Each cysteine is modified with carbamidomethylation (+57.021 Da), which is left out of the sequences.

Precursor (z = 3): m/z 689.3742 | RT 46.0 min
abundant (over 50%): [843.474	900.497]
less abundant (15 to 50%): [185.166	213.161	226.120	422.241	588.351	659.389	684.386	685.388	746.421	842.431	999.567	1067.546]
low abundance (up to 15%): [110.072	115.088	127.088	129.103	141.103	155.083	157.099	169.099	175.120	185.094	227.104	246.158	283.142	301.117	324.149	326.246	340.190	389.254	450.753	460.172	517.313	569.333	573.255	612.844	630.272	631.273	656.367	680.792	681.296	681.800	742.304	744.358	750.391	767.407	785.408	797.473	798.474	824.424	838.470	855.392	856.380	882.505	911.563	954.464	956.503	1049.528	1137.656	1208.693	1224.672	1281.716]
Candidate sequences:
  VILGSGEEGPQVGPSAAQTLR (99%)
Elemental formula: C88H148N26O31
Mass error: +9.9 ppm
Bonds covered: 14 of 20
Organism: Homo sapiens
Residues whose order the peaks leave open: V1-I2, G4-E7, P10-Q11, T19-L20
Peak labels: {"y1": 175.120, "y3": 389.254, "y4": 517.313, "y5": 588.351, "y6": 659.389, "y7": 746.421, "y8": 843.474, "y8^2": 422.241, "y9": 900.497, "y9^2": 450.753, "y10": 999.567, "y12": 1224.672, "y12^2": 612.844, "b2": 213.161, "b3": 326.246, "b7": 656.367, "b8": 785.408, "b9": 842.431, "b11": 1067.546, "b8-H2O": 767.407, "b9-H2O": 824.424, "b11-H2O": 1049.528, "a2": 185.166, "int(GP-CO)": 127.088, "int(VG-CO)": 129.103, "int(GP)": 155.083, "int(VG)": 157.099, "int(PS)": 185.094, "int(PQ)": 226.120, "int(GPQ)": 283.142}

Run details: The sample was prepared from Homo sapiens. The fragmentation method was HCD.